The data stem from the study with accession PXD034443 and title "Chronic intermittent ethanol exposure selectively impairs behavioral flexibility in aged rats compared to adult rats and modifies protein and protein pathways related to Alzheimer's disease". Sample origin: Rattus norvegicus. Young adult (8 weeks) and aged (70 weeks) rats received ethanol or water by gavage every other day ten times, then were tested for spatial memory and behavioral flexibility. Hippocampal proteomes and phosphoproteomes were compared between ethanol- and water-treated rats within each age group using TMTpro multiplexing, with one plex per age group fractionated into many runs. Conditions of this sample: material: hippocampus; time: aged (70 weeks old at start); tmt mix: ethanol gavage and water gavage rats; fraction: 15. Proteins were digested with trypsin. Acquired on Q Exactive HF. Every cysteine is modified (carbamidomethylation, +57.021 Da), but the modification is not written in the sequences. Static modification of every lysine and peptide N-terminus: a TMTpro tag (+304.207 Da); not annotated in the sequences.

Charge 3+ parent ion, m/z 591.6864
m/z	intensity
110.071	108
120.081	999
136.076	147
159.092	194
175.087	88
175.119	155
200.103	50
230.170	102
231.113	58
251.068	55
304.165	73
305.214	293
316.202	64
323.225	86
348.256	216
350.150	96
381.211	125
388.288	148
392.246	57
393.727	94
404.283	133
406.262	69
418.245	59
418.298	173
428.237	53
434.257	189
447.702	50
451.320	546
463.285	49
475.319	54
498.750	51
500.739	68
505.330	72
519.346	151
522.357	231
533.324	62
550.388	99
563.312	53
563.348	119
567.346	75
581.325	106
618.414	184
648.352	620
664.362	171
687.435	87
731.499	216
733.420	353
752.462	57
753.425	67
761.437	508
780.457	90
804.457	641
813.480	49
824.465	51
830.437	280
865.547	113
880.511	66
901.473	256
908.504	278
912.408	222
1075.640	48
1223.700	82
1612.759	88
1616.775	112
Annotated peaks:
  120.08 immonium F
  648.35 b(3)
  451.32 y(1)
  761.44 b(4)
  305.21 cleaved tag
  908.50 b(5)
  522.36 y(2)
  404.28 b(1)
  563.35 y(7)++
  865.55 y(5)
  1223.70 y(8)-NH3
  505.33 a(2)
  880.51 a(5)
  533.32 b(2)
  752.46 y(4)
Peptide candidates:
  VEDLFLT[Dehydrated]FAK: probable
Formula: C73[13C]14H135N13[15N]4O21; Calculated mass: 1772.0370 Da; Mass error: +0.2 ppm; Intensity explained: 41%; Cleavages seen: 8 of 9; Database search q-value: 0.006; Precursor neutral mass: 1772.037 Da